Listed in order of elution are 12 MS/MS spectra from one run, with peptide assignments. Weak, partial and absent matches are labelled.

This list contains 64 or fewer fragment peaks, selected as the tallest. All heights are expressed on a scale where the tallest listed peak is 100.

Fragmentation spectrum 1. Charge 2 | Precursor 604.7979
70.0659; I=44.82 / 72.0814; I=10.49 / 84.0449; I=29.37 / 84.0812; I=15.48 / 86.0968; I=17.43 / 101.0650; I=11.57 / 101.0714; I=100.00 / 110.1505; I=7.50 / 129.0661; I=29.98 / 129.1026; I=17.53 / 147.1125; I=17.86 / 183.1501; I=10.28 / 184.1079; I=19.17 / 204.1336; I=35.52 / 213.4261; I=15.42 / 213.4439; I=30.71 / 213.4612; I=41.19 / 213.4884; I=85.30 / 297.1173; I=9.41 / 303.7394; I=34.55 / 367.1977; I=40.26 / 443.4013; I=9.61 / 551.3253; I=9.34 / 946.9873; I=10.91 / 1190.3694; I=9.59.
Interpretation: GAQGQESAIYGK, 85%
Share of listed intensity explained: 49%
Identified fragments: y(1) at 147.1125 | y(2) at 204.1336 | y(3) at 367.1977 | y(5) at 551.3253 | b(2) at 129.0661 | y(1)-H2O at 129.1026 | b(4)-NH3 at 297.1173 | a(2) at 101.0714 | immonium E-H2O at 84.0449 | immonium K-NH3 at 84.0812 | immonium L/I at 86.0968

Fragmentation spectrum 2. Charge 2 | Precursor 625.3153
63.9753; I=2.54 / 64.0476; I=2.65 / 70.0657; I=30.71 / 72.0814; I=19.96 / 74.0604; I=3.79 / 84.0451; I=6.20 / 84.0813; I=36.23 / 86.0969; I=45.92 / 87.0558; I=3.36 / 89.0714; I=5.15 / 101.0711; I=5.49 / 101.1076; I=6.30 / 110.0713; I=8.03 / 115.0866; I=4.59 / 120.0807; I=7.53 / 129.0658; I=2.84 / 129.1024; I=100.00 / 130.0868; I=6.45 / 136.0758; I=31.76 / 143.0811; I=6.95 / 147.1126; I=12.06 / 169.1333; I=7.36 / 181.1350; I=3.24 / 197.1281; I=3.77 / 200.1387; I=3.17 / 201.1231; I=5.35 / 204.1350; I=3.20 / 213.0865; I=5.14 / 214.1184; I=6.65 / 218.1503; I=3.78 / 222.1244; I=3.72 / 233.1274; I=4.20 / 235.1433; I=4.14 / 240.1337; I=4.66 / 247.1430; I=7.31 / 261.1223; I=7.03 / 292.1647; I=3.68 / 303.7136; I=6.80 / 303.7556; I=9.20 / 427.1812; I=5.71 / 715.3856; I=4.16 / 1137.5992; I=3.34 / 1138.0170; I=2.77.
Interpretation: KYPDVDWQAK, 50%
Identified fragments: y(1) at 147.1126 | y(2) at 218.1503 | b(2) at 292.1647 | y(1)-H2O at 129.1024 | y(1)-NH3 at 130.0868 | y(2)-H2O at 200.1387 | y(2)-NH3 at 201.1231 | a(1) at 101.1076 | int. PDVD at 427.1812 | immonium P at 70.0657 | immonium V at 72.0814 | immonium Q-NH3 at 84.0451 | immonium K-NH3 at 84.0813 | immonium Q at 101.0711 | immonium Y at 136.0758

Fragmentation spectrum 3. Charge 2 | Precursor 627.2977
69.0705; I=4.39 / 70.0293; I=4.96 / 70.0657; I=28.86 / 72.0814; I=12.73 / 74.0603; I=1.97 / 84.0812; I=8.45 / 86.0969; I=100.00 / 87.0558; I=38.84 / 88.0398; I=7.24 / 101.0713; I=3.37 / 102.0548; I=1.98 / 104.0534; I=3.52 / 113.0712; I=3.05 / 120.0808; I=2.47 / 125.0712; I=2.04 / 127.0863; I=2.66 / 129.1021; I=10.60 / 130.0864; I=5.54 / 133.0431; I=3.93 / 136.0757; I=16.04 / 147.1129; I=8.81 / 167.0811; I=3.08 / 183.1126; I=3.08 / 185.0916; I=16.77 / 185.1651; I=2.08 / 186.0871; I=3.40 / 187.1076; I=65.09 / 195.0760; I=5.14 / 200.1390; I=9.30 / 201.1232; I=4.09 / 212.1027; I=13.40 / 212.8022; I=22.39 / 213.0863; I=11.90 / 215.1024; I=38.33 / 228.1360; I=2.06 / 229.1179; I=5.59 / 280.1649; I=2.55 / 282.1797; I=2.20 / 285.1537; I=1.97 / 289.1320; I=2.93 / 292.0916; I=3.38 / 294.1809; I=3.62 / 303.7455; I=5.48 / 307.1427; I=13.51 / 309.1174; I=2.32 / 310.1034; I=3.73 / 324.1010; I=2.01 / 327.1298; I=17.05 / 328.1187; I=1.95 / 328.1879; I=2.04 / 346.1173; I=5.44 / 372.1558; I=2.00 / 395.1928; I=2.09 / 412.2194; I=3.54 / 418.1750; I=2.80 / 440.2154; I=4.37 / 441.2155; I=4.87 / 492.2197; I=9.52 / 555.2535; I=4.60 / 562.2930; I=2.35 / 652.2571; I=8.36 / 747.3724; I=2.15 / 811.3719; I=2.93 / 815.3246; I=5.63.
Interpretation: no confident match

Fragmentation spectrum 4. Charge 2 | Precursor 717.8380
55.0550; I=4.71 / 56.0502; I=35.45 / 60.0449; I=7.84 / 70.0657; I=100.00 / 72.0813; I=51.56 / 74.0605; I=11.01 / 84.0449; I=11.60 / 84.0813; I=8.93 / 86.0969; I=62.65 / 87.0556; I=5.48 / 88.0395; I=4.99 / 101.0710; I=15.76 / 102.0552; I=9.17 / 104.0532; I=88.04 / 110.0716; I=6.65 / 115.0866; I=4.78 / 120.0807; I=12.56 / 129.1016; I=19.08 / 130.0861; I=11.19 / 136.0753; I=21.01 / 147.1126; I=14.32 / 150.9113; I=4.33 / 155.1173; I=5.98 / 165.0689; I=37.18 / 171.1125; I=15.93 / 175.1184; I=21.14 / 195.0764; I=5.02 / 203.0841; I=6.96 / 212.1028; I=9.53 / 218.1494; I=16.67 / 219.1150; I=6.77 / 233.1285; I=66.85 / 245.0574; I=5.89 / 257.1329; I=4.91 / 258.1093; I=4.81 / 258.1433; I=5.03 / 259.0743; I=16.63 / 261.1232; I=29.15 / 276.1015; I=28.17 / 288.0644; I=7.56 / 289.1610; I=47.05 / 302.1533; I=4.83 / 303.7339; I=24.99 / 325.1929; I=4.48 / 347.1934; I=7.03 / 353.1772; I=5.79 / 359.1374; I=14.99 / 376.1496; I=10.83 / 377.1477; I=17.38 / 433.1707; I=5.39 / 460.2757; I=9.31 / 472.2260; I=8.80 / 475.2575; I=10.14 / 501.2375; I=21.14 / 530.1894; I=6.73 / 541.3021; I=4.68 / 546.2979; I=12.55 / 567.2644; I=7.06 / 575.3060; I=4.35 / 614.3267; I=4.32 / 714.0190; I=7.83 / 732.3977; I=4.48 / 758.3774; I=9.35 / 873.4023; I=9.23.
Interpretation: unidentified

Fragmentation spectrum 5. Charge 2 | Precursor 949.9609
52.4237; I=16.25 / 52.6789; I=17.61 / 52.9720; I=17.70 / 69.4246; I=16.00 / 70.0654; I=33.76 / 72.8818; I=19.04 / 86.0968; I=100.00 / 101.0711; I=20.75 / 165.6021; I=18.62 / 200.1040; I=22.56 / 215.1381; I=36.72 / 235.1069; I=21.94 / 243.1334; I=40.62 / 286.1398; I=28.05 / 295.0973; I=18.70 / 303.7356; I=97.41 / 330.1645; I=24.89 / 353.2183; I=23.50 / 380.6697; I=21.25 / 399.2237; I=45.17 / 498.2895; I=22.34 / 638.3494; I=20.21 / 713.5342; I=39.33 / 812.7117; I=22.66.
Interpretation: no peptide assigned

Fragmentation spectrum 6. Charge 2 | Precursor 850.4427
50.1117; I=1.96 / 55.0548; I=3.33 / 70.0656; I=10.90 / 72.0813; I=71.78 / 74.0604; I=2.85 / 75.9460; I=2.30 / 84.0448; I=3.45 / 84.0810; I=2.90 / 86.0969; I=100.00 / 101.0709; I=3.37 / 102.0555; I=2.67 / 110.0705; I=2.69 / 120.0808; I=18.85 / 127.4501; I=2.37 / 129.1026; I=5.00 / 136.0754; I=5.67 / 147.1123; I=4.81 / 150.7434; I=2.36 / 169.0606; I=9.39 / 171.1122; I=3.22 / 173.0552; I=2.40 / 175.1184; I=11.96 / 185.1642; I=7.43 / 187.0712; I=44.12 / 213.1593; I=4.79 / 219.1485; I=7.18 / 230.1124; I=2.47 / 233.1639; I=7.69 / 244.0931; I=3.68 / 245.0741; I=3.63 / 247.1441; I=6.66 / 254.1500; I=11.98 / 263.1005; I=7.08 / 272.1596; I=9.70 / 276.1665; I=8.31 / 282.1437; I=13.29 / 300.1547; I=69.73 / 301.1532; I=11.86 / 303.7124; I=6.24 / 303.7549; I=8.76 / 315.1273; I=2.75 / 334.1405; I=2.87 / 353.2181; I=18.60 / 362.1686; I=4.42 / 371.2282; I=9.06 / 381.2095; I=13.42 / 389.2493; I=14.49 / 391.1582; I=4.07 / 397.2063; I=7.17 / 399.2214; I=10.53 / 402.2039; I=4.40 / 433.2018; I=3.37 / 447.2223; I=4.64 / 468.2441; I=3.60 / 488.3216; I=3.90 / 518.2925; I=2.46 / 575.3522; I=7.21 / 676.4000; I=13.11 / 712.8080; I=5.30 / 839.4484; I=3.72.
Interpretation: no peptide assigned

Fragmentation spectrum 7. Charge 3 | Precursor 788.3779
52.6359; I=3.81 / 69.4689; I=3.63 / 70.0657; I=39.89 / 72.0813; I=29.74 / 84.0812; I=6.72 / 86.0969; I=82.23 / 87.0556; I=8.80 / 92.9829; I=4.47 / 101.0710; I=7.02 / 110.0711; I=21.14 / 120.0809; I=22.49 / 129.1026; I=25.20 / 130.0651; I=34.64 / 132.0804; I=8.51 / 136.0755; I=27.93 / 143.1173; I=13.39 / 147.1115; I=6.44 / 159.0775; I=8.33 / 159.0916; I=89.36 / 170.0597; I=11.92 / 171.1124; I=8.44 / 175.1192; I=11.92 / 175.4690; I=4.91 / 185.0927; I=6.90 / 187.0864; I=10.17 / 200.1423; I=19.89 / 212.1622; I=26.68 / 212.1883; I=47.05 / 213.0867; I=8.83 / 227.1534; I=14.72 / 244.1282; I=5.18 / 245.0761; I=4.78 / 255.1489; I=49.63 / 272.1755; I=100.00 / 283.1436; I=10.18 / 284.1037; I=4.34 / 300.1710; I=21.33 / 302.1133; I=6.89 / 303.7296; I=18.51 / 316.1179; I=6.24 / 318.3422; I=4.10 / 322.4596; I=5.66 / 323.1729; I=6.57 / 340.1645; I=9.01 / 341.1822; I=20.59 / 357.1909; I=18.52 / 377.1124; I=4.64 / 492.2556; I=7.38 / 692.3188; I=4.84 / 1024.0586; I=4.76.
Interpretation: WLGLDWDEAPDKPGQYGPYR, 50%
Identified fragments: y(1) at 175.1192 | y(4) at 492.2556 | b(2) at 300.1710 | b(3) at 357.1909 | a(2) at 272.1755 | int. LG-CO at 143.1173 | int. LG at 171.1124 | int. PD-CO at 185.0927 | int. PD at 213.0867 | int. DK at 244.1282 | int. DE at 245.0761 | int. DW at 302.1133 | int. PDK at 341.1822 | immonium P at 70.0657 | immonium K-NH3 at 84.0812 | immonium L/I at 86.0969 | immonium Q at 101.0710 | immonium Y at 136.0755 | immonium W at 159.0916

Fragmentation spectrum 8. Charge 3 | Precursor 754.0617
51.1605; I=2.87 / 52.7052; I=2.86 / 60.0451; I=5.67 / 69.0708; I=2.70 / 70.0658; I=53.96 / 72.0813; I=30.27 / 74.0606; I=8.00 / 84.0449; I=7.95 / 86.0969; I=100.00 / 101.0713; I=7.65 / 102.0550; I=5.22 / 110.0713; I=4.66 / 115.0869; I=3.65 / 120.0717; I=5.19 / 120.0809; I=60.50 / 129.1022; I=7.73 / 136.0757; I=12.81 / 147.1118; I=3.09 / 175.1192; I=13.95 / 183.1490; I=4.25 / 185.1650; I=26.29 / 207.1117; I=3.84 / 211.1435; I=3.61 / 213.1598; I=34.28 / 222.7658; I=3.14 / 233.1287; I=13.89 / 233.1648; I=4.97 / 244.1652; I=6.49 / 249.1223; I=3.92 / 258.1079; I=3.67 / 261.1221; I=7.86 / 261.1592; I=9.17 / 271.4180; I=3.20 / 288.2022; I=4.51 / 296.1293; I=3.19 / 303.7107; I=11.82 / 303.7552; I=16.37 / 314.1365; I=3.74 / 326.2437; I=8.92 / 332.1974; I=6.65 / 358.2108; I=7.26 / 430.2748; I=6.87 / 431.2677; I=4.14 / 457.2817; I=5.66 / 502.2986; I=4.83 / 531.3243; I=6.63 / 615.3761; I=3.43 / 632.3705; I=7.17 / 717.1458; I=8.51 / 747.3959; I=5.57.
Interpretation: unknown

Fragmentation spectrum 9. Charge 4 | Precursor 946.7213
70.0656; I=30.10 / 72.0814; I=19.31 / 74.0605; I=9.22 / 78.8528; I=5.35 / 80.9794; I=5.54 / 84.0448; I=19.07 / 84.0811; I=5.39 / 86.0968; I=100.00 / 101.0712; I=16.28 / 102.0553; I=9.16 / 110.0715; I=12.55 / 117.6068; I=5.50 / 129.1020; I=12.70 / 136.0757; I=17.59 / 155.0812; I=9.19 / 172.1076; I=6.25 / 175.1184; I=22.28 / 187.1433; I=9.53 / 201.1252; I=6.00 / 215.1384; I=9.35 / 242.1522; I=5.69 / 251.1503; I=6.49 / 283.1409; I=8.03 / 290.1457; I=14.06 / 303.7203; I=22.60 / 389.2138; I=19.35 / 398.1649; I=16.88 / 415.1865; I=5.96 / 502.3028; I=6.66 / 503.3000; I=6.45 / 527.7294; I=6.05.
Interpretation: IHTVSVDEPGQDLLQTVYEDGQLTIEDGQTIVDR, 60%
Identified fragments: y(1) at 175.1184 | y(2) at 290.1457 | y(3) at 389.2138 | y(4) at 502.3028 | b(2) at 251.1503 | int. PG at 155.0812 | int. LT-CO at 187.1433 | int. TV at 201.1252 | int. LT at 215.1384 | int. PGQ at 283.1409 | int. PGQD at 398.1649 | immonium P at 70.0656 | immonium V at 72.0814 | immonium T at 74.0605 | immonium E-H2O at 84.0448 | immonium L/I at 86.0968 | immonium Q at 101.0712 | immonium E at 102.0553 | immonium H at 110.0715 | immonium Y at 136.0757

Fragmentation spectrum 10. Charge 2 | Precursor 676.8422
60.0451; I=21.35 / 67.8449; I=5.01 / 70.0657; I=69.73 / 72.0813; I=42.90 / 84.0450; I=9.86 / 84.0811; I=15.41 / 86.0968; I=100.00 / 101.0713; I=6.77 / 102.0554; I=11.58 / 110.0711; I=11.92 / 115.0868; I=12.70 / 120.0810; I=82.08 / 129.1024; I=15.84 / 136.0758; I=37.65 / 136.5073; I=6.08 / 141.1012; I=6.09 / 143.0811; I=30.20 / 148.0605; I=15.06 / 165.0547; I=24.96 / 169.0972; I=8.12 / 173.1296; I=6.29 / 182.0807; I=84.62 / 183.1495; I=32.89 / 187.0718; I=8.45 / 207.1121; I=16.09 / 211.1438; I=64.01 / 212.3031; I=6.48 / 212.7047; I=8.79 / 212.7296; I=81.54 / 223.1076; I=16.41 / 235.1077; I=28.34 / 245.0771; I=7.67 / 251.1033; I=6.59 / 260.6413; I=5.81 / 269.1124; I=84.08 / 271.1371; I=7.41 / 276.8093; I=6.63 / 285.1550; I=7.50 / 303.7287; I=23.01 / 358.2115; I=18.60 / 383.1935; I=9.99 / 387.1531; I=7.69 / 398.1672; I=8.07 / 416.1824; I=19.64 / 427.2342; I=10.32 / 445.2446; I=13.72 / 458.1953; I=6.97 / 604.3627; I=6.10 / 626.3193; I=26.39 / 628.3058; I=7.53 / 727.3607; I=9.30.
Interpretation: not identified

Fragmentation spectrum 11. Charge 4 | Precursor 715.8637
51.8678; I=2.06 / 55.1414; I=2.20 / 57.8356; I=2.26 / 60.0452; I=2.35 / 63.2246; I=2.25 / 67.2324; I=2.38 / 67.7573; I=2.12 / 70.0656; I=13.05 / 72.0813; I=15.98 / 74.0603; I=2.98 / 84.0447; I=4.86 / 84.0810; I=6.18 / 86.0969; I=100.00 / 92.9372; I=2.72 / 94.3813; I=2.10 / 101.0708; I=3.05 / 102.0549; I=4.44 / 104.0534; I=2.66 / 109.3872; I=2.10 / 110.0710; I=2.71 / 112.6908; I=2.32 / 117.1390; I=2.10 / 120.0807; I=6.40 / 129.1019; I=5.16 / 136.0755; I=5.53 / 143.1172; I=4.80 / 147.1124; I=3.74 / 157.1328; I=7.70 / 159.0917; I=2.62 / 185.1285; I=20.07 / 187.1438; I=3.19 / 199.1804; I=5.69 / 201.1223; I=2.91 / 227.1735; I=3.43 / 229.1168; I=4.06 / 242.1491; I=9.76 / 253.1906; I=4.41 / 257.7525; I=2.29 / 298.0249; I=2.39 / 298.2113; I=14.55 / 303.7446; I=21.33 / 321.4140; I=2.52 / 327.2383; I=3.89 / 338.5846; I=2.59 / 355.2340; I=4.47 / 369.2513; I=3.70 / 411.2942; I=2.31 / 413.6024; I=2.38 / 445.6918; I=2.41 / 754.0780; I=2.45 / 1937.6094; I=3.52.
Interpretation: LALIAGLLDGTIDMIATDHAPHSEEEK, 60%
Identified fragments: y(1) at 147.1124 | y(1)++ at 74.0603 | b(2) at 185.1285 | b(3) at 298.2113 | b(4) at 411.2942 | y(1)-H2O at 129.1019 | a(2) at 157.1328 | int. LI-CO at 199.1804 | int. LD-CO at 201.1223 | int. LI at 227.1735 | int. LD at 229.1168 | int. IAG at 242.1491 | int. LIAG at 355.2340 | int. ALIA at 369.2513 | immonium S at 60.0452 | immonium P at 70.0656 | immonium E-H2O at 84.0447 | immonium K-NH3 at 84.0810 | immonium L/I at 86.0969 | immonium E at 102.0549 | immonium M at 104.0534 | immonium H at 110.0710

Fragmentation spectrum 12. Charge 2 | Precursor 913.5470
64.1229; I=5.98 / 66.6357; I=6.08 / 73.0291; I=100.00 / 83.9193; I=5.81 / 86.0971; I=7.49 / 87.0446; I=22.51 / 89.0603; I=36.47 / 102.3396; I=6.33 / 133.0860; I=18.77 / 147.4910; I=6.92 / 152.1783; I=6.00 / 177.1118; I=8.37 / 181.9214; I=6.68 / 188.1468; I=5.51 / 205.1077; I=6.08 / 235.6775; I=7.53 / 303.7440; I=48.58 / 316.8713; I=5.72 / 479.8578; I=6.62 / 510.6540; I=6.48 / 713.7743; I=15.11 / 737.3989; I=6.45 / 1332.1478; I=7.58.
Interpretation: no confident match

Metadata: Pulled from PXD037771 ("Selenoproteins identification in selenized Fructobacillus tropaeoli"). Taxon: Fructobacillus tropaeoli. Peptides were produced with trypsin as the protease. Spectra were acquired by HCD fragmentation; the instrument was Q Exactive HF.